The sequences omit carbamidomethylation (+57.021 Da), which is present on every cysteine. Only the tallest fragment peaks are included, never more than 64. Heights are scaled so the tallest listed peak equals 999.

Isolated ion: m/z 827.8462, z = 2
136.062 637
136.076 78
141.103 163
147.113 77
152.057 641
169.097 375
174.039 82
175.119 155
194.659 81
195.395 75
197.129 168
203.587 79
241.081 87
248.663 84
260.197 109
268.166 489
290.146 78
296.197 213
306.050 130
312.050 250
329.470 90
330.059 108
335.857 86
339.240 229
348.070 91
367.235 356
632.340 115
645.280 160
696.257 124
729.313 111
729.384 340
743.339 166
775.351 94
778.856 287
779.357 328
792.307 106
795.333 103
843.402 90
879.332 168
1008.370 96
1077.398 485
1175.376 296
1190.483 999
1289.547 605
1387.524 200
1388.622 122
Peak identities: y10-H3PO4 at 1190.483; y11-H3PO4 at 1289.547; b3 at 268.166; y9-H3PO4 at 1077.398; b2 at 169.097; b4 at 367.235; parent-H3PO4(2+) M+1 at 779.357; y9 at 1175.376; parent-H3PO4(2+) at 778.856; a4 at 339.240; int(PVV) at 296.197; y11 at 1387.524; int(PV) at 197.129; y7 at 879.332; y13-H3PO4(2+) at 743.339; a2 at 141.103; y11-H3PO4(2+) at 645.280; y1 at 175.119; y12-H3PO4 at 1388.622; y6 at 792.307; y8 at 1008.370; y2 at 290.146
Best match: APVVIS(ph)ESEEDEDR (confident)
Modifications: phosphorylation on S6
Precursor error: +0.5 ppm
Explained intensity: 62%
Neutral mass: 1653.678 Da
Stretches of unproven order: A1-P2, E9-E12

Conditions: Organisms in this study: Saccharomyces cerevisiae and Homo sapiens. Conditions of this sample: extract: phosphopeptides (Fe(III)-IMAC enrichment). Which instrument? Orbitrap Fusion Lumos.